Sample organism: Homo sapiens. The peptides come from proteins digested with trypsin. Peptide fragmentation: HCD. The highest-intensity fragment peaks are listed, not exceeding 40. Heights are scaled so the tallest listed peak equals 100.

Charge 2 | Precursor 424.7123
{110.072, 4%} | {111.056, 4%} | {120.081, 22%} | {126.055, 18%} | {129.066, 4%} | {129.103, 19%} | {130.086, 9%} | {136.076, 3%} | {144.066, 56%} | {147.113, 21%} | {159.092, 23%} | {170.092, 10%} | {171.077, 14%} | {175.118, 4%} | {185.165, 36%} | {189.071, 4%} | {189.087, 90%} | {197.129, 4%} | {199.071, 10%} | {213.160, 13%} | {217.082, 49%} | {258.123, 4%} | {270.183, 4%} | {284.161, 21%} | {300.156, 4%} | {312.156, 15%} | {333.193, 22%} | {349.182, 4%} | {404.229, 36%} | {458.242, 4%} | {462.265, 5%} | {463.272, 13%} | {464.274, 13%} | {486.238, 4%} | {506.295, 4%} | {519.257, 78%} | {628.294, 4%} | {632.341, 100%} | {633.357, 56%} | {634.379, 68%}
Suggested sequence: DTLDAWK (0.99)
Molecular formula: C38H57N9O13 | Calculated monoisotopic mass: 847.4076 Da | Intensity explained: 55% | Cleavages seen: 5 of 6 | Protein match: DnaJ homolog subfamily C member 13 (DNAJC13, O75165) | Neutral mass: 847.410 Da | Order not shown by the fragments: D1-T2
Matched peaks: 147.113 = y1 +K; 333.193 = y2 +W; 404.229 = y3 +A; 519.257 = y4 +D; 632.341 = y5 +L; 217.082 = b2 +DT; 129.103 = y1-H2O; 130.086 = y1-NH3; 199.071 = b2-H2O; 312.156 = b3-H2O; 189.087 = a2; 258.123 = int. AW; 300.156 = int. LDA; 486.238 = int. LDAW; 159.092 = Imm-W